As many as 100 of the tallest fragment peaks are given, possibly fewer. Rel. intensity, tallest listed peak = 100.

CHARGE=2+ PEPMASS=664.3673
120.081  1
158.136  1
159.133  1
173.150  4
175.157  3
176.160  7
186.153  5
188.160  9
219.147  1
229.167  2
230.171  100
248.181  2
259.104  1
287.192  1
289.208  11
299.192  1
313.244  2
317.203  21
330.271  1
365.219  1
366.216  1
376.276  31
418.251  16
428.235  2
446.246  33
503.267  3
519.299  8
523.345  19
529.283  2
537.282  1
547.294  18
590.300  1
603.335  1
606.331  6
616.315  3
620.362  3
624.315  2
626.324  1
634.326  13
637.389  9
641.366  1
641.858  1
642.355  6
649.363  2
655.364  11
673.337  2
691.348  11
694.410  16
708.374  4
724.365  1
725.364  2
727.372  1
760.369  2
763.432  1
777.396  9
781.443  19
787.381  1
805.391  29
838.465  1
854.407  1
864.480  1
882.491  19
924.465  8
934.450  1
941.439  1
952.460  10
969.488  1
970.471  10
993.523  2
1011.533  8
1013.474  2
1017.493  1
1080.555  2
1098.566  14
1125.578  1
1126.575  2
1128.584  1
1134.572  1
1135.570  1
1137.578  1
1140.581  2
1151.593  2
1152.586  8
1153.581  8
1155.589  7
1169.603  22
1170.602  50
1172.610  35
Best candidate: [+229.1629]-SETSGNFK[+229.1629] - almost certain
PTMs: a TMT 6/10/11-plex tag on the N-terminus and a TMT 6/10/11-plex tag on K8
Mass error: +1.1 ppm
Cleavages seen: 7 of 7
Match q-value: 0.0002
Protein match: Annexin B11 (AnxB11, Q9VXG4)
Protein positions: 332-339
Neutral mass: 1326.720 Da
Stretches of unproven order: none
Matched peaks: immonium F = 120.081 | intact tag = 230.171 | internal SGN = 259.104 | a1 = 289.208 | b1 = 317.203 | y1 = 376.276 | a2 = 418.251 | b2-H2O = 428.235 | b2 = 446.246 | a3 = 519.299 | y2 = 523.345 | b3-H2O = 529.283 | b3 = 547.294 | a4 = 606.331 | b4-H2O = 616.315 | y3-NH3 = 620.362 | b4 = 634.326 | y3 = 637.389 | p-H2O^2+ = 655.364 | b5-H2O = 673.337 | b5 = 691.348 | y4 = 694.410 | y5-H2O = 763.432 | a6 = 777.396 | y5 = 781.443 | b6-H2O = 787.381 | b6 = 805.391 | y6-H2O = 864.480 | y6 = 882.491 | a7 = 924.465 | b7-H2O = 934.450 | b7 = 952.460 | y7-H2O = 993.523 | y7 = 1011.533

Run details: The sample originates from Drosophila melanogaster. Recorded for this sample: run type: fraction series; strain: w1118; material: thorax (skeletal muscle), male; mixed conditions: age 1 week and 8 weeks; fraction: 13. Enzyme used for proteolysis: trypsin. MS/MS on Orbitrap Fusion, fragmentation by HCD.